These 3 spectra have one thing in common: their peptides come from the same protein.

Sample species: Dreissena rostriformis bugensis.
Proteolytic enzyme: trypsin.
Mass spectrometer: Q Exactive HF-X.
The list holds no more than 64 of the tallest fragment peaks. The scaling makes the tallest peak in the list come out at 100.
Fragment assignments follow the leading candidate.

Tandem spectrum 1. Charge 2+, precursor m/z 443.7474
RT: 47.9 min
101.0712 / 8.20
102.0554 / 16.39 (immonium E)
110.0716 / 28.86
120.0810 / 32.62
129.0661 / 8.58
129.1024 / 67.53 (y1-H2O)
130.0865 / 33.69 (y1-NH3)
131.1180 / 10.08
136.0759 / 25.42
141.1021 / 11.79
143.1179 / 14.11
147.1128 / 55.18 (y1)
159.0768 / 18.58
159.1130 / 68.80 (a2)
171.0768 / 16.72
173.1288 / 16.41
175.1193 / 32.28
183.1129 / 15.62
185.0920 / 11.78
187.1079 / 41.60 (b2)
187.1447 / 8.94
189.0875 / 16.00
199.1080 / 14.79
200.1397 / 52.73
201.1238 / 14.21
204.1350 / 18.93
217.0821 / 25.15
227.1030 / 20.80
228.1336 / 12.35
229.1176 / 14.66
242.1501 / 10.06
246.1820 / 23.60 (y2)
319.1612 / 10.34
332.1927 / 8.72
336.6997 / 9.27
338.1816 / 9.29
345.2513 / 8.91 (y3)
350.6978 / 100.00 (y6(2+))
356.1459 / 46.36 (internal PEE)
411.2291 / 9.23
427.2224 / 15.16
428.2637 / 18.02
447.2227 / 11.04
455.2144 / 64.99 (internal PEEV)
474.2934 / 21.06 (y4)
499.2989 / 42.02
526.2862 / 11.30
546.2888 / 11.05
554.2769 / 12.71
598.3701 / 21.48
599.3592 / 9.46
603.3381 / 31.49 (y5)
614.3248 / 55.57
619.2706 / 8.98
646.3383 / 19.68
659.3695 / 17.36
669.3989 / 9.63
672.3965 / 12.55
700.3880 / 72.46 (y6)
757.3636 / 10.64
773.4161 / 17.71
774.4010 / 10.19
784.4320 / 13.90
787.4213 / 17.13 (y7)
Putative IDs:
1. VSPEEVVK - 0.99

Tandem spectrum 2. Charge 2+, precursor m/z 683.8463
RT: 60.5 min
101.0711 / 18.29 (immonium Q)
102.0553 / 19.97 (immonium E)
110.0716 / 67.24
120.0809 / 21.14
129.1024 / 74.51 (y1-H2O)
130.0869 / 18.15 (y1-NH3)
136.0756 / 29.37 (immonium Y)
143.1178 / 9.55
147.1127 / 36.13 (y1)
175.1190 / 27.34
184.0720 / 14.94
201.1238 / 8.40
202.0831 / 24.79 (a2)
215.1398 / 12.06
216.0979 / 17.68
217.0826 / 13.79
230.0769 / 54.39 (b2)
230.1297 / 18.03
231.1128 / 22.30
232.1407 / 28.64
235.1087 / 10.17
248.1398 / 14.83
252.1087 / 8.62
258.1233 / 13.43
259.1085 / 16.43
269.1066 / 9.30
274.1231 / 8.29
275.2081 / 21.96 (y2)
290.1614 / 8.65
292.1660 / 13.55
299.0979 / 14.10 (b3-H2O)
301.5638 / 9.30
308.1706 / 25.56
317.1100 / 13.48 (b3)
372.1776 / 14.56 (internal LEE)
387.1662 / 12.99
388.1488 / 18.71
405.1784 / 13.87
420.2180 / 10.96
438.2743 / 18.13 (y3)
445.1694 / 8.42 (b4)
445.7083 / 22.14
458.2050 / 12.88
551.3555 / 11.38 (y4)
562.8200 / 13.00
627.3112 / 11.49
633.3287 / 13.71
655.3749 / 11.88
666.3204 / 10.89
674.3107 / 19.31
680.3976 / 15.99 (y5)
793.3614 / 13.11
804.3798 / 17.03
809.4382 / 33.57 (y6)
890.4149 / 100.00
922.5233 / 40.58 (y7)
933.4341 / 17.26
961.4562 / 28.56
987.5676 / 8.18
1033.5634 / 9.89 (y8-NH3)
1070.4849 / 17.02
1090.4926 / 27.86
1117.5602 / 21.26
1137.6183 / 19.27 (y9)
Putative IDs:
1. NDSQLEELYKK - 0.99

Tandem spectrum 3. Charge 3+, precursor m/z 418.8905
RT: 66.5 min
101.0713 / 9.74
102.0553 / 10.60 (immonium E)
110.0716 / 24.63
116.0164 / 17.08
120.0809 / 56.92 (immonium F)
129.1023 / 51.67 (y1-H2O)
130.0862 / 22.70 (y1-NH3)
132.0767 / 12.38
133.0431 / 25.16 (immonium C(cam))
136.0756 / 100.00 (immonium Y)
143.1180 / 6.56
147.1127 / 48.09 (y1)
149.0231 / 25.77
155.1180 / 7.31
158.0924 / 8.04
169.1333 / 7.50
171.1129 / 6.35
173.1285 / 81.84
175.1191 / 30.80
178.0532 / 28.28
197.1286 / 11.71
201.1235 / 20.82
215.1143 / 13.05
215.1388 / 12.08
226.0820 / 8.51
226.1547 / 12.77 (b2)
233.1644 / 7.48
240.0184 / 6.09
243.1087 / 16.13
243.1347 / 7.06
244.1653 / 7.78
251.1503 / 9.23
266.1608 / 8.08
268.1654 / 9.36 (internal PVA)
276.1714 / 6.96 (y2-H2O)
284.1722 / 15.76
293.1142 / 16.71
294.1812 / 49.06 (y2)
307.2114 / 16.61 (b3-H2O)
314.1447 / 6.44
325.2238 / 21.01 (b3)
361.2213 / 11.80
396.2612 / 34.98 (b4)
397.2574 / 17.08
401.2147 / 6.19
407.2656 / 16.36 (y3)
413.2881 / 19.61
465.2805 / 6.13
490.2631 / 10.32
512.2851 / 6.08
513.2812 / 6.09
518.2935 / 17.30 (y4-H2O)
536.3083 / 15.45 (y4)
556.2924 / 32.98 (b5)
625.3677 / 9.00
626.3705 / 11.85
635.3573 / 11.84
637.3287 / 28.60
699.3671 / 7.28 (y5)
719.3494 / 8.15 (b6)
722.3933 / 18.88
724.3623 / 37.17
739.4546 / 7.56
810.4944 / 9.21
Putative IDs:
1. KPVAC[Carbamidomethyl]YEIFK - 0.99

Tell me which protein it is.
Eukaryotic translation initiation factor 2 subunit 1 (DPMN_091790, A0A9D4R116, Dreissena polymorpha).

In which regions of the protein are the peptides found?
VSPEEVVK (9-16), NDSQLEELYKK (42-52), KPVACYEIFK (63-72).

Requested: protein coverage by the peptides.
29 out of 248 residues (12%).